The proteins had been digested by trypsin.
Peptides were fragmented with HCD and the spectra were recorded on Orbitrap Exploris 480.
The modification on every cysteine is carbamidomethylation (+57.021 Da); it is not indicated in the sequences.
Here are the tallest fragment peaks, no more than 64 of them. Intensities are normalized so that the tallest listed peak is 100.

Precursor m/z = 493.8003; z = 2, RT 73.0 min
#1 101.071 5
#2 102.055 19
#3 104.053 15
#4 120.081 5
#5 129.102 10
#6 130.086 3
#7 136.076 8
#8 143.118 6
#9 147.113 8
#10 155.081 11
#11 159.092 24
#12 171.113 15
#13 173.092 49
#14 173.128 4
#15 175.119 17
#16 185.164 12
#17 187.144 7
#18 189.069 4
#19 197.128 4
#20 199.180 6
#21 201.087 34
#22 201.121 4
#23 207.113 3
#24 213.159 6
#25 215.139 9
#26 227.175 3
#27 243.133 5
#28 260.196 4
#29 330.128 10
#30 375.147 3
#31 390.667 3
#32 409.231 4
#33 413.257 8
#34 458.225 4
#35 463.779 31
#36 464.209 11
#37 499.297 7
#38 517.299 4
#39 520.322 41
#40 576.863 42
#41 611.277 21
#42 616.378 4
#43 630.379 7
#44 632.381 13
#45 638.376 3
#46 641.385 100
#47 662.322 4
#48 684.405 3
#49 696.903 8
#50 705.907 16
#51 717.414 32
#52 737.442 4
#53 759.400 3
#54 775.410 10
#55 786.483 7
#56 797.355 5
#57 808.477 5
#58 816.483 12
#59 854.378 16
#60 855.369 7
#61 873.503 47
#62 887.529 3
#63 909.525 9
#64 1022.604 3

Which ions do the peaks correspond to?
147.113 y1+; 260.196 y2+; 517.299 y4+; 630.379 y5+; 717.414 y6+; 816.483 y7+; 873.503 y8+; 171.113 b2+; 129.102 y1-H2O+; 130.086 y1-NH3+; 143.118 a2+; 101.071 imm(Q); 102.055 imm(E)

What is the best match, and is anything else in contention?
IGVSLQEIK (confident, 99%)
Probable second peptide in the scan: MGWFSSDR (2+), giving 175.119 y1+; 189.069 b2+; 375.147 b3+; 464.209 y4+; 611.277 y5+; 797.355 y6+; 854.378 y7+